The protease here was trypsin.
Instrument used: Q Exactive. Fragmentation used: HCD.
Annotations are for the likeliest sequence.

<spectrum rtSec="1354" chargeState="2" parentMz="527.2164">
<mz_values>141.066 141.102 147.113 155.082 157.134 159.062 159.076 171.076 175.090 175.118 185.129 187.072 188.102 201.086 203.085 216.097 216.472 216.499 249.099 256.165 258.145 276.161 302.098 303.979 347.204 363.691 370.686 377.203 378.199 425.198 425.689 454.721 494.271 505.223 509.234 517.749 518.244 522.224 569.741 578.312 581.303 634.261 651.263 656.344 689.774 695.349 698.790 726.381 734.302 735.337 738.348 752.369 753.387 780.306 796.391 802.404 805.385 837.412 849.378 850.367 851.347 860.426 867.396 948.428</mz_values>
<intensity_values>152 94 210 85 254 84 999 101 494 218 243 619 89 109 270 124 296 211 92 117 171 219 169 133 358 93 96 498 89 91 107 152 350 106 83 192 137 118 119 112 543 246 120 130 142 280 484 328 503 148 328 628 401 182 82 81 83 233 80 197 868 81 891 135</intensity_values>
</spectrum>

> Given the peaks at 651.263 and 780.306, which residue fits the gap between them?
Delta = 129.043; match: glutamate (E) (residue mass 129.043).

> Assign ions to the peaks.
{"y7": 851.347, "a2": 175.090, "b2": 203.085, "y1": 147.113, "y6": 780.306, "y2-H2O": 258.145, "y5": 651.263, "y4": 522.224}

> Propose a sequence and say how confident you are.
AMAEEMN(deam)EK [0.95]

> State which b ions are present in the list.
b2.

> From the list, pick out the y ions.
y1, y4, y5, y6 and y7.

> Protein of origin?
Caveolin-1 (CAV1, P79132), residues 31 to 39.

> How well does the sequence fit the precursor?
Referenced to the computed m/z of 527.2150, the error is +2.7 ppm.